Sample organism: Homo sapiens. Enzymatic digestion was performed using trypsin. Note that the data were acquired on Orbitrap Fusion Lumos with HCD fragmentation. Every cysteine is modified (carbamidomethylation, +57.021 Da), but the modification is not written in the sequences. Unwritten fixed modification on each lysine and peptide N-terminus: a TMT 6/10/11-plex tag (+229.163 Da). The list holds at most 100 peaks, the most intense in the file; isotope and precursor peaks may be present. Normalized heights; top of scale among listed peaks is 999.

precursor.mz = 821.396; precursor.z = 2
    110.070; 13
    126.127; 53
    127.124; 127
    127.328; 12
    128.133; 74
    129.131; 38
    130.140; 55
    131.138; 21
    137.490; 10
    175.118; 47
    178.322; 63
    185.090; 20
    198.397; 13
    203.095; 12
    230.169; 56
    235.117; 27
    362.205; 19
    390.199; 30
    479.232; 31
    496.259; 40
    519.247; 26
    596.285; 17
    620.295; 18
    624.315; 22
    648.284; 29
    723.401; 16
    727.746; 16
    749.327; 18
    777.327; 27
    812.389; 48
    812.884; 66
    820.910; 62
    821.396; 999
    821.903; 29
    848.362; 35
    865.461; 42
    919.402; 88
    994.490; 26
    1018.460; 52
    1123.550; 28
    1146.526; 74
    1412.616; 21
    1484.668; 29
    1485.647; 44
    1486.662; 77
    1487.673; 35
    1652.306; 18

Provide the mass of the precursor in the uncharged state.
The neutral mass is 1640.777 Da, from (m/z − 1.00728) × 2.

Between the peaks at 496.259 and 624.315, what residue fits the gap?
Peak-to-peak difference 128.056; matches glutamine (Q), residue mass 128.059.

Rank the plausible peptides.
CEEEAAVQPHSR
Certainty: 99%

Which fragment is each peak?
110.07: H immonium, 126.13: reporter ion, 127.12: reporter ion, 128.13: reporter ion, 129.13: reporter ion, 130.14: reporter ion, 131.14: reporter ion, 175.12: y1, 230.17: whole tag, 235.12: int. PH, 362.21: y6²⁺, 390.20: b1, 479.23: y4-NH3, 496.26: y4, 519.25: b2, 620.30: a3, 624.32: y5, 648.28: b3, 723.40: y6, 749.33: a4, 777.33: b4, 812.39: precursor-H2O²⁺, 812.88: precursor-NH3²⁺, 821.40: precursor²⁺, 821.90: precursor²⁺ iso1, 848.36: b5, 865.46: y8, 919.40: b6, 994.49: y9, 1018.46: b7, 1123.55: y10, 1146.53: b8

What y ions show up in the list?
y1, y4, y5, y6, y8, y9 and y10.

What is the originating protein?
LIM and calponin homology domains-containing protein 1 (LIMCH1, Q9UPQ0), residues 333 to 344.

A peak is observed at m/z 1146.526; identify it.
The signal at m/z 1146.526 is annotated b8: the first 8 residues (CEEEAAVQ), charge 1+.